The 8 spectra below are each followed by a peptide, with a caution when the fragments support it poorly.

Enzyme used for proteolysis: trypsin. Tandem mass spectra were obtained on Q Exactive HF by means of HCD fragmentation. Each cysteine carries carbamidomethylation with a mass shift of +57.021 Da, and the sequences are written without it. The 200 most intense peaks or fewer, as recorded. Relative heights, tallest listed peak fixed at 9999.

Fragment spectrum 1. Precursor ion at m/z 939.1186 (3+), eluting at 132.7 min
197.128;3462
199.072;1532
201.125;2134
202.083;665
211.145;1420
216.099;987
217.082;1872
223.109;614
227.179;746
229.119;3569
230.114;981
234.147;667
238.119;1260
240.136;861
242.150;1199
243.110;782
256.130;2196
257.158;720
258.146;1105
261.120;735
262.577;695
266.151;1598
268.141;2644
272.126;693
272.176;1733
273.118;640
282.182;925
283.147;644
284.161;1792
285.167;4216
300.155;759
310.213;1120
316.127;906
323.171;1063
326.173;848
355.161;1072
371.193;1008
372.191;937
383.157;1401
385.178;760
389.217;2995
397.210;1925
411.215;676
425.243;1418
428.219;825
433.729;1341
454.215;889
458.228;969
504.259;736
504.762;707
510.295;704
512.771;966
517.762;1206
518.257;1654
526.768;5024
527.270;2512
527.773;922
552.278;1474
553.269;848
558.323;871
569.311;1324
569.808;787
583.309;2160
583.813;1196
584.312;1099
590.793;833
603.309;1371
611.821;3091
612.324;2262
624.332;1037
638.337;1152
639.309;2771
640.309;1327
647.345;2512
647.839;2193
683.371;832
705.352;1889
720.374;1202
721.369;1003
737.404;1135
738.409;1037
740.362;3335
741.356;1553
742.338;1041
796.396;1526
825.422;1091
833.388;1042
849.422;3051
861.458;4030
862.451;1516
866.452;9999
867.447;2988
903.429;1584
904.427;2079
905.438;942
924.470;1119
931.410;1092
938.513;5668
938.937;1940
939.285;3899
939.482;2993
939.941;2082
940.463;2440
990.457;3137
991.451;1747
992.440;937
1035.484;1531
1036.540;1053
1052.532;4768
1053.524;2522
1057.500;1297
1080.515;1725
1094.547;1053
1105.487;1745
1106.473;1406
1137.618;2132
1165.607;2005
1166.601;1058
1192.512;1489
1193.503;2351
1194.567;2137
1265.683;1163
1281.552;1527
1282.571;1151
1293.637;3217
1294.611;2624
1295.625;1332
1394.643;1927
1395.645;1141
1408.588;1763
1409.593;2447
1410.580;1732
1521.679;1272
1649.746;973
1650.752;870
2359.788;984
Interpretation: QRPGQGLEWIGMIHPDSGSTNYNEK via the M+1 peak, tentative; QRPGQGLEWIGM(+15.99)IHPNSGSSNYNEK, doubtful
The fragments do not clearly separate these candidates.
Interpreted peaks, taking the likeliest candidate:
mz,ion
243.11,internal-GQG
258.15,y2-H2O
268.14,b2-NH3
285.17,b2
300.16,internal-GLE
372.19,y3-H2O
433.73,b8++
517.76,b9-H2O++
518.26,b9-NH3++
526.77,b9++
527.27,b9++ isotope
527.77,b9++ 2nd isotope
553.27,y4
583.31,b10++
583.81,b10++ isotope
584.31,b10++ 2nd isotope
603.31,b11-NH3++
611.82,b11++
612.32,b11++ isotope
624.33,b6
720.37,b7-NH3
737.40,b7
738.41,b7 isotope
849.42,b8-NH3
866.45,b8
867.45,b8 isotope
1052.53,b9
1137.62,a10
1165.61,b10
1166.60,b10 isotope
1193.50,y11-H2O
1649.75,y15
1650.75,y15 isotope

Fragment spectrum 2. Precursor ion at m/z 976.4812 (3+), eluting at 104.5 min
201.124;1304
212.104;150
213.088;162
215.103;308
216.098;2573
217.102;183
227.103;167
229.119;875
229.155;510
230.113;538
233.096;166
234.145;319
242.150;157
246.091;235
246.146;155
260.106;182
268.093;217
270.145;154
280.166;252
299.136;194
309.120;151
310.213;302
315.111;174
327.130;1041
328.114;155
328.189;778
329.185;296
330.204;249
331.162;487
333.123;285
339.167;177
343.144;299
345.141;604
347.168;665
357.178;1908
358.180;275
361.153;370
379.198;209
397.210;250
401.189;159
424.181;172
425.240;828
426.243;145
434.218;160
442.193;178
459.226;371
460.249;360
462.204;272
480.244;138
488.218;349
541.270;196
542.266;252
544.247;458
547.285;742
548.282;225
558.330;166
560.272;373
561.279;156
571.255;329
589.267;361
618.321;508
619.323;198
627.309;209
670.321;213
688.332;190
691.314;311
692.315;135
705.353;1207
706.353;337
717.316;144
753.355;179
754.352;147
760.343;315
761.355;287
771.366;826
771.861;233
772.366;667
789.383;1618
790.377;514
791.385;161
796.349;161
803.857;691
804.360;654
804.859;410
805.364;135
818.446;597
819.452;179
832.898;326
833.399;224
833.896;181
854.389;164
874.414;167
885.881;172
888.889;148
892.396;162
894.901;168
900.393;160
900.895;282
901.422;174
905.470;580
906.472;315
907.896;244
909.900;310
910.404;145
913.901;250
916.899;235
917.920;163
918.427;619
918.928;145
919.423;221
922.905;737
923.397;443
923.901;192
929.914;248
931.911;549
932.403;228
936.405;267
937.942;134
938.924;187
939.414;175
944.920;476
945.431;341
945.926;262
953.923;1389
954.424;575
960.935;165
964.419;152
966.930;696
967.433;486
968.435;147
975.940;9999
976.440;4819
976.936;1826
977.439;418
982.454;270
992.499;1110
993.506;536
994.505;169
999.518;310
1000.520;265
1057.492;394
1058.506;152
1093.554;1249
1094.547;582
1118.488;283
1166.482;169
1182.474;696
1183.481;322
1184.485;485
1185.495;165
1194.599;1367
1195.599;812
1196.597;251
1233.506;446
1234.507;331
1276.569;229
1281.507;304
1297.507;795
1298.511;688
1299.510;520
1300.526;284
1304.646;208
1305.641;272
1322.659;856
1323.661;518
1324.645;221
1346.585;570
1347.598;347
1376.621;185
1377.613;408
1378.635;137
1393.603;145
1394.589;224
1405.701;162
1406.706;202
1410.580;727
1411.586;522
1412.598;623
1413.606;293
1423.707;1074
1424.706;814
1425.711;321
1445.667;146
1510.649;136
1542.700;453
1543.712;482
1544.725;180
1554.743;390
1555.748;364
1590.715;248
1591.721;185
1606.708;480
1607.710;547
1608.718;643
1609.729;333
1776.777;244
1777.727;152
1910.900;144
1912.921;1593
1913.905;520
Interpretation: MSPLLGTRCDIQMTQTTSSLSASLGDR via the M+1 peak, fairly confident
Mods: only the fixed ones
Chemical formula: C118H204N36O44S3
Residues whose order the peaks leave open: M1-C9, D10-Q12, S19-L20, G25-R27
Interpreted peaks:
mz,ion
329.19,internal-ASLG
331.16,internal-TQT
343.14,internal-QMT-H2O
347.17,y3
357.18,internal-DIQ
358.18,internal-DIQ isotope
361.15,internal-QMT
460.25,y4
462.20,internal-MTQT
488.22,internal-DIQM
547.29,y5
618.32,y6
619.32,y6 isotope
688.33,y7-NH3
705.35,y7
706.35,y7 isotope
832.90,y16-H2O++
833.40,y16-H2O++ isotope
833.90,y16-H2O++ 2nd isotope
905.47,y9
906.47,y9 isotope
992.50,y10
993.51,y10 isotope
994.51,y10 2nd isotope
1093.55,y11
1094.55,y11 isotope
1194.60,y12
1195.60,y12 isotope
1196.60,y12 2nd isotope
1304.65,y13-H2O
1305.64,y13-NH3
1322.66,y13
1323.66,y13 isotope
1405.70,y14-H2O
1406.71,y14-H2O isotope
1423.71,y14
1424.71,y14 isotope
1425.71,y14 2nd isotope
1554.74,y15
1555.75,y15 isotope
1910.90,y18

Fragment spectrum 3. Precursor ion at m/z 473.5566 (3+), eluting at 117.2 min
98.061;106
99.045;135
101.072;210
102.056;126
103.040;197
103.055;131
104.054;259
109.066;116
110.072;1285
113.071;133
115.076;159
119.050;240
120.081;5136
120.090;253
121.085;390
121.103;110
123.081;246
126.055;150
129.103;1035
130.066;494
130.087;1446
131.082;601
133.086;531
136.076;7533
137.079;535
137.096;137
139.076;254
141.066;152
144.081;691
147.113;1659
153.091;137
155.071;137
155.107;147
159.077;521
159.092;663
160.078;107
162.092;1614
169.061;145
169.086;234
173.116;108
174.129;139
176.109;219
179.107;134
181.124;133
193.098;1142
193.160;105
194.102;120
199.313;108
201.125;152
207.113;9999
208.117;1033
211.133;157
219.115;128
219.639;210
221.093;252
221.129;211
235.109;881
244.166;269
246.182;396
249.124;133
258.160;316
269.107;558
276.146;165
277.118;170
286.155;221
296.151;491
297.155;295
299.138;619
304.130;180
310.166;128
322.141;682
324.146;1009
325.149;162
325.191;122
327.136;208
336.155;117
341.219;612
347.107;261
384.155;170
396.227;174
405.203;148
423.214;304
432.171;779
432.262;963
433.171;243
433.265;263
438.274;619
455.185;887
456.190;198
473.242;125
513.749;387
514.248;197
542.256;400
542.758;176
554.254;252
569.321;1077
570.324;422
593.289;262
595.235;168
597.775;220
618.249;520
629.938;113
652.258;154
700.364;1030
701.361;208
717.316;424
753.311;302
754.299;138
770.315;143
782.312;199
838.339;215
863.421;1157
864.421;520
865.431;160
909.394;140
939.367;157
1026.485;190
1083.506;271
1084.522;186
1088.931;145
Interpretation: SFTGYYMHWVK, confident
Mods: none
Chemical formula: C69H91N15O16S
Peptide ends: one end was not made by the enzyme
Residues whose order the peaks leave open: S1-F2
Interpreted peaks:
mz,ion
104.05,imm M
110.07,imm H
120.08,imm F
121.09,imm F isotope
129.10,y1-H2O
130.09,y1-NH3
131.08,internal-TG-CO
136.08,imm Y
137.08,imm Y isotope
141.07,internal-TG-H2O
147.11,y1
159.08,internal-TG
159.09,imm W
193.10,internal-GY-CO
194.10,internal-GY-CO isotope
207.11,a2
208.12,a2 isotope
221.09,internal-GY
221.13,internal-FT-CO
235.11,b2
246.18,y2
249.12,internal-FT
258.16,internal-WV-CO
269.11,internal-MH
286.16,internal-WV
296.15,internal-HW-CO
299.14,internal-YY-CO
304.13,internal-TGY-H2O
322.14,internal-TGY
324.15,internal-HW
325.15,internal-HW isotope
327.14,internal-YY
336.16,b3
384.16,internal-GYY
423.21,internal-HWV
432.17,internal-YMH
432.26,y3
433.17,internal-YMH isotope
433.27,y3 isotope
455.19,internal-MHW
456.19,internal-MHW isotope
513.75,y7++
514.25,y7++ isotope
542.26,y8++
542.76,y8++ isotope
554.25,internal-MHWV
569.32,y4
570.32,y4 isotope
595.24,internal-YYMH
618.25,internal-YMHW
700.36,y5
701.36,y5 isotope
863.42,y6
864.42,y6 isotope
865.43,y6 2nd isotope
1026.49,y7
1083.51,y8

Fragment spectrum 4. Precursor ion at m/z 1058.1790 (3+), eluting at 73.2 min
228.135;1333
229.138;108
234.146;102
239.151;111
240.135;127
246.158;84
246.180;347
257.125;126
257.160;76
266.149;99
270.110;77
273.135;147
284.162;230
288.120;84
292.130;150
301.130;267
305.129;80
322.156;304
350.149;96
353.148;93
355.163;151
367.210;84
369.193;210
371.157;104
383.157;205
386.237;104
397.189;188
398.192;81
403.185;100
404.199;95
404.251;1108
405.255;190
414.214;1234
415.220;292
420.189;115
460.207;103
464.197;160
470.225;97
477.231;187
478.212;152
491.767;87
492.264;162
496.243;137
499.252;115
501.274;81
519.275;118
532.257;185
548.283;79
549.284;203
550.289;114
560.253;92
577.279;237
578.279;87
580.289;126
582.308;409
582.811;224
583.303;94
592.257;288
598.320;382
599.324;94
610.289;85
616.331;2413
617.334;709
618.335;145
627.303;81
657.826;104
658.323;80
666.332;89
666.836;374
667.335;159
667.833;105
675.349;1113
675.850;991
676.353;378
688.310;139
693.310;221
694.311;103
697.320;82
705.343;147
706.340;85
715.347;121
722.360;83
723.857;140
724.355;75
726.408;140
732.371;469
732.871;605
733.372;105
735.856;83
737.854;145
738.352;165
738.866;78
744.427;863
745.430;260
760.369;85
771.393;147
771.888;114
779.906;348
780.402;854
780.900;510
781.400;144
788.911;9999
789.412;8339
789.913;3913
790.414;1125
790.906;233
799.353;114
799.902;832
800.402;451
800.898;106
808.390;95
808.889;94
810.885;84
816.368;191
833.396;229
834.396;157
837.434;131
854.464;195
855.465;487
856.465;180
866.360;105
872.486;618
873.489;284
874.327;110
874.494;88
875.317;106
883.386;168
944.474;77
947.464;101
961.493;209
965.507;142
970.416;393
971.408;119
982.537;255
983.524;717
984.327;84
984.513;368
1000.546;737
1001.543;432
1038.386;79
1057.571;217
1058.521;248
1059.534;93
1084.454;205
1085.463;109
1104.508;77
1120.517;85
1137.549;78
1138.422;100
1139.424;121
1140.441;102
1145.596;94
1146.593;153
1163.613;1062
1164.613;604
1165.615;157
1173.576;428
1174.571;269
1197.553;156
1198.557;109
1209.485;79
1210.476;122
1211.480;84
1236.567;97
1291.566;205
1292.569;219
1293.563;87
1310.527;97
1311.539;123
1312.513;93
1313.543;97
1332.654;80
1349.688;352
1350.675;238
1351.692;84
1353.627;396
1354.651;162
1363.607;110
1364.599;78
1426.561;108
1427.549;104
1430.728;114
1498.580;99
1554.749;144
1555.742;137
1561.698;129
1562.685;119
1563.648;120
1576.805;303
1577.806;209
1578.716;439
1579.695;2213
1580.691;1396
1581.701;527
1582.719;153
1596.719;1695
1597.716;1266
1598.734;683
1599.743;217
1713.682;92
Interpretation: VTISCRASQDISN(+0.98)YLNWYQQKPDGTVK, tentative; VTISCRASQ(+0.98)DISNYLNWYQQKPDGTVK, doubtful; VTISCRASQDISNYLNWYQQKPDGTVK via the M+1 peak, doubtful
A deamidated peptide is hard to tell from a heavier isotope of the unmodified one.
Interpreted peaks, taking the likeliest candidate:
mz,ion
228.14,internal-LN
229.14,internal-LN isotope
246.18,y2
257.13,internal-QQ
257.16,internal-QK
270.11,internal-PDG
273.14,internal-NW-CO
292.13,internal-YQ
301.13,internal-NW
322.16,internal-WY-CO
350.15,internal-WY
371.16,internal-PDGT
386.24,y4-H2O
404.25,y4
405.26,y4 isotope
414.21,internal-LNW
415.22,internal-LNW isotope
420.19,internal-YQQ
464.20,internal-NWY
470.23,internal-PDGTV
478.21,internal-WYQ
491.77,y9-H2O++
492.26,y9-NH3++
501.27,y5-H2O
519.28,y5
548.28,internal-YQQK
577.28,internal-YLNW
578.28,internal-YLNW isotope
582.31,y10++
582.81,y10++ isotope
592.26,internal-NWYQ
598.32,y6-H2O
599.32,y6-H2O isotope
616.33,y6
617.33,y6 isotope
618.34,y6 2nd isotope
666.84,y11-NH3++
667.34,y11-NH3++ isotope
667.83,y11-NH3++ 2nd isotope
675.35,y11++
675.85,y11++ isotope
676.35,y11++ 2nd isotope
723.86,y12-NH3++
724.36,y12-NH3++ isotope
726.41,y7-H2O
732.37,y12++
732.87,y12++ isotope
733.37,y12++ 2nd isotope
744.43,y7
745.43,y7 isotope
779.91,y13-H2O++
780.40,y13-NH3++
780.90,y13-NH3++ isotope
781.40,y13-NH3++ 2nd isotope
788.91,y13++
789.41,y13++ isotope
789.91,y13++ 2nd isotope
790.41,y13++ 3rd isotope
855.47,y8-NH3
856.47,y8-NH3 isotope
872.49,y8
873.49,y8 isotope
874.49,y8 2nd isotope
982.54,y9-H2O
983.52,y9-NH3
1000.55,y9
1001.54,y9 isotope
1145.60,y10-H2O
1146.59,y10-NH3
1163.61,y10
1164.61,y10 isotope
1165.62,y10 2nd isotope
1332.65,y11-NH3
1349.69,y11
1576.81,y13
1577.81,y13 isotope
1578.72,b14-H2O
1579.70,b14-NH3
1580.69,b14-NH3 isotope
1581.70,b14-NH3 2nd isotope
1596.72,b14
1597.72,b14 isotope

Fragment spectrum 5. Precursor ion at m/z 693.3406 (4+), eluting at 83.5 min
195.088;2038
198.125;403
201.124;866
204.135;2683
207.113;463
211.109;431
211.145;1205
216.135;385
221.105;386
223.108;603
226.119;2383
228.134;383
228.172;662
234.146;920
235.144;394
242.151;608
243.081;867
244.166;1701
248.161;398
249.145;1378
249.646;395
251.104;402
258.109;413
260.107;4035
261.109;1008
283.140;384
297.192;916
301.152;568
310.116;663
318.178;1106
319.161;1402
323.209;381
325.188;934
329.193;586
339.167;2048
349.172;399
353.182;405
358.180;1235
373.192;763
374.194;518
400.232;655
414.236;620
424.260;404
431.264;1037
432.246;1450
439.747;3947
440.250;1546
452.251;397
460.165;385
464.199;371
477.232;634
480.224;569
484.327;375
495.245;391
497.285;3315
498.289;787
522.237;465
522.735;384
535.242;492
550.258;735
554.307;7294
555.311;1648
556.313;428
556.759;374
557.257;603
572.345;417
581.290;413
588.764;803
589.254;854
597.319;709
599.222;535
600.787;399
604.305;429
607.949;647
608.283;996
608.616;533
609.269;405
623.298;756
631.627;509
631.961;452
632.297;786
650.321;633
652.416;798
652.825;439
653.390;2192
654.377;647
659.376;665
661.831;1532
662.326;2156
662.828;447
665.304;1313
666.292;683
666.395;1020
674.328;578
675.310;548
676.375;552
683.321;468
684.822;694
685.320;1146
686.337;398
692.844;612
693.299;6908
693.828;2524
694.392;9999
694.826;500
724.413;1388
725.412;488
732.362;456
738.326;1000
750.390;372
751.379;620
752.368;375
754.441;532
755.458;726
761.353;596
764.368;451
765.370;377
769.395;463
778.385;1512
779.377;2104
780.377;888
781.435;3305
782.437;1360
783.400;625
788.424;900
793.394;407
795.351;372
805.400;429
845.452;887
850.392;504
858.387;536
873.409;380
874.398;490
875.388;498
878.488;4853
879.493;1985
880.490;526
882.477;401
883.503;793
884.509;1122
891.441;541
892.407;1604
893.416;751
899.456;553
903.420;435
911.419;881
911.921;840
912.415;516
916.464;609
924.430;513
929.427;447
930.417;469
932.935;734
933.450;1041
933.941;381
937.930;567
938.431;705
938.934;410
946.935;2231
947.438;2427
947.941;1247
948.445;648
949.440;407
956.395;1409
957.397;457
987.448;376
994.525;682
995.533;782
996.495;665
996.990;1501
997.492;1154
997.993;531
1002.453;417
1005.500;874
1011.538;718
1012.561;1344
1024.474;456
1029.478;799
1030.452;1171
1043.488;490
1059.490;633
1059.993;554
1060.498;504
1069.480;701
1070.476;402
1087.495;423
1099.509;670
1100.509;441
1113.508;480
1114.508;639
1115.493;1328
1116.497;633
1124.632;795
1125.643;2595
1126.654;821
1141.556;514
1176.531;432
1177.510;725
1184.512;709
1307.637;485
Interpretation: GHN(+0.98)GLQGLPGIAGHHGDQ(+0.98)GAPGSVGPAGPR, fairly confident
Mods: deamidation on N3 and deamidation on Q18
Chemical formula: C117H180N40O39
Residues whose order the peaks leave open: G1-H2, G4-L5, P9-H15, G16-G19, A20-S23, G28-R30
Interpreted peaks:
mz,ion
195.09,b2
226.12,internal-GAP
242.15,internal-GIA
249.15,y5++
249.65,y5++ isotope
258.11,internal-Q(+0.98)GA
283.14,internal-GAPG
301.15,internal-GSVG
310.12,b3
325.19,internal-GLPG
329.19,y3
400.23,y4
480.22,b5
497.29,y5
498.29,y5 isotope
554.31,y6
555.31,y6 isotope
556.31,y6 2nd isotope
608.28,b6
662.33,y15++
662.83,y15++ isotope
665.30,b7
750.39,a8
778.39,b8
903.42,b19++
996.99,y22++
997.49,y22++ isotope
997.99,y22++ 2nd isotope
1059.49,b23++
1059.99,b23++ isotope
1060.50,b23++ 2nd isotope

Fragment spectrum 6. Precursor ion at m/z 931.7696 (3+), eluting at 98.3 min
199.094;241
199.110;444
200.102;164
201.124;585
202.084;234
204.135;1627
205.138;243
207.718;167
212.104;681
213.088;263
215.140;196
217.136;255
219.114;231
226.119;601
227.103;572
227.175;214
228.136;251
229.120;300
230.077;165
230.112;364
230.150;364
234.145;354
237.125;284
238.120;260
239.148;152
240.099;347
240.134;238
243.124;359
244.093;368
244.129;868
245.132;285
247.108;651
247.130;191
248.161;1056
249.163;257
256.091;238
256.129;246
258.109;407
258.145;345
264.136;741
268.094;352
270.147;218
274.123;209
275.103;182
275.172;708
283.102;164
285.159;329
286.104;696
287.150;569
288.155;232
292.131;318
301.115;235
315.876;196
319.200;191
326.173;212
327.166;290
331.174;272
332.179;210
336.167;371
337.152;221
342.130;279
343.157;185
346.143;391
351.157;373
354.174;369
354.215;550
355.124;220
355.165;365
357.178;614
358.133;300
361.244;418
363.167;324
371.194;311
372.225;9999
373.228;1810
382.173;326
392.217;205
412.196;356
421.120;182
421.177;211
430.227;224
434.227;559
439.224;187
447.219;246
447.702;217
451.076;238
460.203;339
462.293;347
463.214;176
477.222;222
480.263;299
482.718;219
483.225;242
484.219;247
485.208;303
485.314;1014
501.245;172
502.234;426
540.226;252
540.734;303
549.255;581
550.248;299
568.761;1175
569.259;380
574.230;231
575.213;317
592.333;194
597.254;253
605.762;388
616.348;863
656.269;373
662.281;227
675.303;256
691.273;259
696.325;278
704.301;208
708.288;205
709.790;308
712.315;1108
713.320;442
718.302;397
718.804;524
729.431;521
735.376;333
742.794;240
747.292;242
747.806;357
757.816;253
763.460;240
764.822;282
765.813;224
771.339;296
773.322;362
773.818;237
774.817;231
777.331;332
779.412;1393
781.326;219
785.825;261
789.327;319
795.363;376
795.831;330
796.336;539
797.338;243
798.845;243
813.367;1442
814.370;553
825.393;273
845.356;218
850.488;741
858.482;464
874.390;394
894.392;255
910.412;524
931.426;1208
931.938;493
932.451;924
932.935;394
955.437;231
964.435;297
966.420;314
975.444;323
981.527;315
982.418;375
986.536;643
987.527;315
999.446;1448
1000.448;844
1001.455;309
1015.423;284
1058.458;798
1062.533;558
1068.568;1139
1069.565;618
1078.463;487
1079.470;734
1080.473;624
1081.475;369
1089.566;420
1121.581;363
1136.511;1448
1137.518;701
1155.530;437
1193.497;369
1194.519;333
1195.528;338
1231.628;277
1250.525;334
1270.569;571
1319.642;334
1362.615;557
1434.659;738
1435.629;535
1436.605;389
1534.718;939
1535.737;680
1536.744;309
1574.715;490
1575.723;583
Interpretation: GGPPGQFHDNAN(+0.98)GGQN(+0.98)GTVQEIMIPAGK, tentative; GGPPGQFHDNAN(+0.98)GGQ(+0.98)NGTVQEIMIPAGK, doubtful; GGPPGQFHDN(+0.98)ANGGQN(+0.98)GTVQEIMIPAGK, doubtful; GGPPGQ(+0.98)FHDNANGGQN(+0.98)GTVQEIMIPAGK, doubtful
The site of the modification is ambiguous.
Interpreted peaks, taking the likeliest candidate:
mz,ion
204.14,y2
205.14,y2 isotope
212.10,b3
226.12,internal-PAG
230.08,internal-N(+0.98)GG
244.09,internal-AN(+0.98)G
258.15,y3-NH3
275.17,y3
301.12,internal-DNA
354.22,y4-H2O
357.18,internal-VQE
371.19,internal-QEI
372.23,y4
373.23,y4 isotope
485.31,y5
502.23,internal-QEIM
597.25,b12++
616.35,y6
709.79,b15-NH3++
718.30,b15++
718.80,b15++ isotope
729.43,y7
735.38,y14-NH3++
858.48,y8
986.54,y9
1068.57,y10-NH3
1069.57,y10-NH3 isotope
1078.46,b11
1193.50,b12
1250.53,b13

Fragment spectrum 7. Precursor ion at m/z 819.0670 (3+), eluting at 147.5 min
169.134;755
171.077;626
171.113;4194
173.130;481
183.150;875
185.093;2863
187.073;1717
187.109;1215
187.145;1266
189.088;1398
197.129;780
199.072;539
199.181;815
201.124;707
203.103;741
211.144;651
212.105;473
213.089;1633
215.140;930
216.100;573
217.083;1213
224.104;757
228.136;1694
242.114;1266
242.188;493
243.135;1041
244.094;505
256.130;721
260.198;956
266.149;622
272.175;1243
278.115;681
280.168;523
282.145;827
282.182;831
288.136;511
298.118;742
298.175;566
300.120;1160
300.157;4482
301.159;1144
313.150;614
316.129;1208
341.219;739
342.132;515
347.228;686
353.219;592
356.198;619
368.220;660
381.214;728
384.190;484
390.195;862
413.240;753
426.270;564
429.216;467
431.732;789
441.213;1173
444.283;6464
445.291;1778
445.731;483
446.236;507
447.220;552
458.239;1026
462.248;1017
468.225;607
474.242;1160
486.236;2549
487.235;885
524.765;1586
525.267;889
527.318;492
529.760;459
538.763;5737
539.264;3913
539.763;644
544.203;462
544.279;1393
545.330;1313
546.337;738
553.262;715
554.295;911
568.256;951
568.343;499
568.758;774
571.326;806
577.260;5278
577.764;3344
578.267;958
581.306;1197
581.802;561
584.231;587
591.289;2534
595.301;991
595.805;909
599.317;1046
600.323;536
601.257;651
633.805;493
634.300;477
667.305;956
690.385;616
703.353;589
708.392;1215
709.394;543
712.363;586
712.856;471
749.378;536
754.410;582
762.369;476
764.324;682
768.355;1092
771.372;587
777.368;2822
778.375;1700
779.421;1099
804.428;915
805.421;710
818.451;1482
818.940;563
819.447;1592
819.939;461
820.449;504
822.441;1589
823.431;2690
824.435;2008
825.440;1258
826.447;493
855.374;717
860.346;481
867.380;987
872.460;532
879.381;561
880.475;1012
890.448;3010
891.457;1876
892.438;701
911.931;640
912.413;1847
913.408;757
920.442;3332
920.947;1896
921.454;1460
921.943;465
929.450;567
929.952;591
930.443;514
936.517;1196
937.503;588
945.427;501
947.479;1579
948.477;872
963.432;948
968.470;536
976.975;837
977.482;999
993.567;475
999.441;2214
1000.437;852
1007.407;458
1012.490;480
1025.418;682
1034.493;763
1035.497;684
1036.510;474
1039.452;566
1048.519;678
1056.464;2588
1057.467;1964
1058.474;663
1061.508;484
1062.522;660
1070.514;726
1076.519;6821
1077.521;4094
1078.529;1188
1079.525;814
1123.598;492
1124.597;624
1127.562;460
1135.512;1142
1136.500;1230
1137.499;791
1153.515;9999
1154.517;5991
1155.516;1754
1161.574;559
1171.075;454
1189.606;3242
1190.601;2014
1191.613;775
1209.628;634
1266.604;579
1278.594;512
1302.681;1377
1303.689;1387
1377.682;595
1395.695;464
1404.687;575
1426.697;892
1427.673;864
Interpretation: PGHGLEWIGEILPGSGSTNYNEK, confident
Mods: none
Chemical formula: C109H163N29O36
Residues whose order the peaks leave open: P1-L5, G16-S17, N21-K23
Interpreted peaks:
mz,ion
224.10,internal-PGS-H2O
242.11,internal-PGS
282.15,internal-GLE-H2O
300.16,internal-GLE
301.16,internal-GLE isotope
390.20,y3
413.24,internal-IGEI
429.22,internal-LEW
445.73,b8++
446.24,b8++ isotope
462.25,b5
474.24,b9++
486.24,internal-GLEW
487.24,internal-GLEW isotope
529.76,b10-H2O++
538.76,b10++
539.26,b10++ isotope
539.76,b10++ 2nd isotope
553.26,y4
568.26,y11-H2O++
568.76,y11-H2O++ isotope
577.26,y11++
577.76,y11++ isotope
578.27,y11++ 2nd isotope
591.29,b6
595.30,b11++
595.81,b11++ isotope
633.81,y12++
667.31,y5
749.38,a7
768.36,y6
777.37,b7
778.38,b7 isotope
890.45,b8
891.46,b8 isotope
912.41,y8
913.41,y8 isotope
947.48,b9
948.48,b9 isotope
999.44,y9
1000.44,y9 isotope
1048.52,a10
1056.46,y10
1057.47,y10 isotope
1058.47,y10 2nd isotope
1076.52,b10
1077.52,b10 isotope
1078.53,b10 2nd isotope
1079.53,b10 3rd isotope
1135.51,y11-H2O
1136.50,y11-NH3
1137.50,y11-NH3 isotope
1153.52,y11
1154.52,y11 isotope
1155.52,y11 2nd isotope
1189.61,b11
1190.60,b11 isotope
1191.61,b11 2nd isotope
1266.60,y12
1302.68,b12
1303.69,b12 isotope

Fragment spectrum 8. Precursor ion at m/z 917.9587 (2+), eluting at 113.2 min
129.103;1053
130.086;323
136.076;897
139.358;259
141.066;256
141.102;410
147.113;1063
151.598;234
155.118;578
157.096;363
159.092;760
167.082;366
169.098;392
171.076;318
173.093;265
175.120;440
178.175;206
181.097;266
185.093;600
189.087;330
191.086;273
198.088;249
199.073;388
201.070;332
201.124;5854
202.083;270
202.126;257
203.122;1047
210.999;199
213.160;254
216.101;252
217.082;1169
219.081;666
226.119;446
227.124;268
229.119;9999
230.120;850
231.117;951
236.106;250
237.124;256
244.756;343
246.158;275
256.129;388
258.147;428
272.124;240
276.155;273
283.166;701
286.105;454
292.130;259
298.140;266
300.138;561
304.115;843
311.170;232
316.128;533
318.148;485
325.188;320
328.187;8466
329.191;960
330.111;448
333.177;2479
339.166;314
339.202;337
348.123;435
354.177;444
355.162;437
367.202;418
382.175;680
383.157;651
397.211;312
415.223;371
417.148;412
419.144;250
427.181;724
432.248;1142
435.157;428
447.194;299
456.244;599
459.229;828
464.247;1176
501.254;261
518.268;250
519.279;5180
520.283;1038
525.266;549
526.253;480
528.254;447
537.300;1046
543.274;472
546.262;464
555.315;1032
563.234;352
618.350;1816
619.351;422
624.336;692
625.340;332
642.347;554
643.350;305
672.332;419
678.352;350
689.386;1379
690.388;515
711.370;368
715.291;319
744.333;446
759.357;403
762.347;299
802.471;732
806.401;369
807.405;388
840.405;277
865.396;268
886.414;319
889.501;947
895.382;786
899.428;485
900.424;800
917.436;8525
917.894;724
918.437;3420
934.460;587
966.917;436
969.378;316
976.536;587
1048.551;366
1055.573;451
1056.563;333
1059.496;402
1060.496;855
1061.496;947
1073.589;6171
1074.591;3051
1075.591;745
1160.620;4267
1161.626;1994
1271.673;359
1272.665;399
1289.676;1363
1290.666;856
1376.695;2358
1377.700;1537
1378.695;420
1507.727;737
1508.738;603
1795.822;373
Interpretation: DIVMSQ(+0.98)SPSSLAVSVGEK, confident
Mods: deamidation on Q6
Chemical formula: C77H131N19O30S
Residues whose order the peaks leave open: D1-I2
Interpreted peaks:
mz,ion
129.10,y1-H2O
130.09,y1-NH3
147.11,y1
157.10,internal-VG
167.08,internal-SP-H2O
185.09,internal-SP
189.09,internal-SQ(+0.98)-CO
191.09,internal-MS-CO
199.07,internal-SQ(+0.98)-H2O
201.07,internal-MS-H2O
201.12,a2
202.13,a2 isotope
203.12,internal-VM-CO
213.16,internal-IV
217.08,internal-SQ(+0.98)
219.08,internal-MS
229.12,b2
230.12,b2 isotope
231.12,internal-VM
258.15,y2-H2O
272.12,internal-SPS
276.16,y2
286.11,internal-SQ(+0.98)S-H2O
300.14,internal-VMS-H2O
304.12,internal-SQ(+0.98)S
318.15,internal-VMS
328.19,b3
329.19,b3 isotope
330.11,internal-MSQ(+0.98)-H2O
333.18,y3
348.12,internal-MSQ(+0.98)
415.22,y4-NH3
432.25,y4
435.16,internal-MSQ(+0.98)S
447.19,internal-VMSQ(+0.98)
456.24,internal-PSSLA
459.23,b4
518.27,a5
519.28,y5
520.28,y5 isotope
528.25,b5-H2O
537.30,y11++
546.26,b5
555.32,internal-PSSLAV
618.35,y6
619.35,y6 isotope
689.39,y7
690.39,y7 isotope
744.33,b7-H2O
802.47,y8
889.50,y9
976.54,y10
1055.57,y11-H2O
1056.56,y11-NH3
1073.59,y11
1074.59,y11 isotope
1075.59,y11 2nd isotope
1160.62,y12
1161.63,y12 isotope
1289.68,y13
1376.70,y14
1377.70,y14 isotope
1378.70,y14 2nd isotope
1507.73,y15
1508.74,y15 isotope